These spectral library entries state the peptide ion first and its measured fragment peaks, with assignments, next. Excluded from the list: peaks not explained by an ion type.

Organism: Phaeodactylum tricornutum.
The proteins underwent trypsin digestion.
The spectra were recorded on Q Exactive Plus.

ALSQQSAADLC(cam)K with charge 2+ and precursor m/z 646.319
101.071,28 Q immonium
129.102,23 y1-18
130.086,13 y1-17
133.042,9 C(cam) immonium
147.112,21 y1
157.133,100 a2
159.076,6 int(SA)
173.128,20 int(LS-28)
185.127,55 b2
187.070,3 int(AD)
188.102,4 int(SQ-28)
198.086,11 int(SQ-18)
201.122,11 int(LS)
212.102,4 int(SAA-18)
216.097,52 int(SQ)
230.113,3 int(SAA)
244.164,4 a3
254.149,4 b3-18
257.123,5 int(QQ)
258.106,4 int(AAD)
272.158,8 b3
274.120,6 int(LC(cam))
287.133,3 int(QSA)
289.131,5 y2-18
290.115,3 y2-17
300.154,3 int(ADL)
307.142,51 y2
326.143,3 int(SQQ-18)
339.166,3 y6^2
344.155,10 int(SQQ)
345.137,6 int(SAAD)
382.207,5 b4-18
420.225,31 y3
437.704,5 y8-18^2
501.735,15 y9-18^2
535.252,27 y4
606.289,28 y5
677.324,26 y6
746.348,5 y7-18
764.357,62 y7
874.405,10 y8-18
875.389,37 y8-17
892.414,24 y8
1003.446,10 y9-17
1020.469,4 y9
1089.484,3 y10-18
1107.503,26 y10
How sure: almost certain, 99%

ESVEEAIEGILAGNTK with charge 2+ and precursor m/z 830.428
129.102,100 y1-18
130.086,13 y1-17
147.112,38 y1
199.070,45 b2-18
217.081,33 b2
242.150,16 int(LAG)
248.159,10 y2
284.196,40 int(GIL)
298.138,59 b3-18
300.153,18 int(IEG)
330.129,29 int(EEA)
419.226,58 y4
427.180,32 b4-18
473.237,11 y5-17
490.260,51 y5
556.221,16 b5-18
603.344,48 y6
740.340,9 b7-18
773.449,64 y8
902.493,74 y9
1015.565,40 y10
1086.608,47 y11
1215.646,13 y12
How sure: almost certain, 99%